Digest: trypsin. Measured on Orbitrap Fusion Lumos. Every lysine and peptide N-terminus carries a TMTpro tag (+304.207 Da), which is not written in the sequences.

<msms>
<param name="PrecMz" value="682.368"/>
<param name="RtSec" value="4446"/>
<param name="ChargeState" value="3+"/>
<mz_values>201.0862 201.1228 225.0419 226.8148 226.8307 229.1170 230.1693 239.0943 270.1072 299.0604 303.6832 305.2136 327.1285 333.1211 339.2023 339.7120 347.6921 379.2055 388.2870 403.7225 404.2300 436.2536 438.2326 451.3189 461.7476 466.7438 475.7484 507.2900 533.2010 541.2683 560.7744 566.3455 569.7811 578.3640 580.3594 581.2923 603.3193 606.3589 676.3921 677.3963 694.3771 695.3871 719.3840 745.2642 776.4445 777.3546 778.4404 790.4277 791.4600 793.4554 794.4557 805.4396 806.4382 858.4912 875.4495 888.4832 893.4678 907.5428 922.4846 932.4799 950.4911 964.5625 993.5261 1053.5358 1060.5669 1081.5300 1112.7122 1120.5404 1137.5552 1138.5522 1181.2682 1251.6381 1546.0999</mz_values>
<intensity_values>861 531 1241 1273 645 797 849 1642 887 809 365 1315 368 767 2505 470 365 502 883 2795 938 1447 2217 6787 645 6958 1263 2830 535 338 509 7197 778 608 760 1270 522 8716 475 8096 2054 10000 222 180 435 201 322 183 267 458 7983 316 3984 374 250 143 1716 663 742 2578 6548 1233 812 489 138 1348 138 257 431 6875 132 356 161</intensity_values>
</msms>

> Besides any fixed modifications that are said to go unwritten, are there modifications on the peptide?
No, none to report.

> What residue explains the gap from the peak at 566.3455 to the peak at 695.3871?
It works out to 129.0416, which fits glutamate (E) (residue mass 129.0426).

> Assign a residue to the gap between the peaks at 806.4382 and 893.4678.
For a gap of 87.0296, the match is serine (S), with residue mass 87.0320.

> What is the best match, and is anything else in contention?
MAVAESGMGIVEDK, 0.99

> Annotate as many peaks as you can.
{"int(AE)": 201.0862, "int(VE-CO)": 201.1228, "int(VE)": 229.1170, "intact tag": 305.2136, "int(SGMG)": 333.1211, "b1": 436.2536, "y1": 451.3189, "b2": 507.2900, "y2": 566.3455, "a3": 578.3640, "b3": 606.3589, "b4": 677.3963, "y3": 695.3871, "y4-H2O": 776.4445, "a5": 778.4404, "y4": 794.4557, "b5": 806.4382, "b6": 893.4678, "y5": 907.5428, "b7-H2O": 932.4799, "b7": 950.4911, "y6": 964.5625, "a8": 1053.5358, "b8": 1081.5300, "b9-H2O": 1120.5404, "b9": 1138.5522, "b10": 1251.6381}

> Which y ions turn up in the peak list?
y1, y2, y3, y4, y5 and y6.

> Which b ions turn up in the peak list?
b1, b2, b3, b4, b5, b6, b7, b8, b9 and b10.

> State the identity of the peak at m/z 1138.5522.
What appears at m/z 1138.5522 is b9, namely the first 9 residues (MAVAESGMG), charge 1+.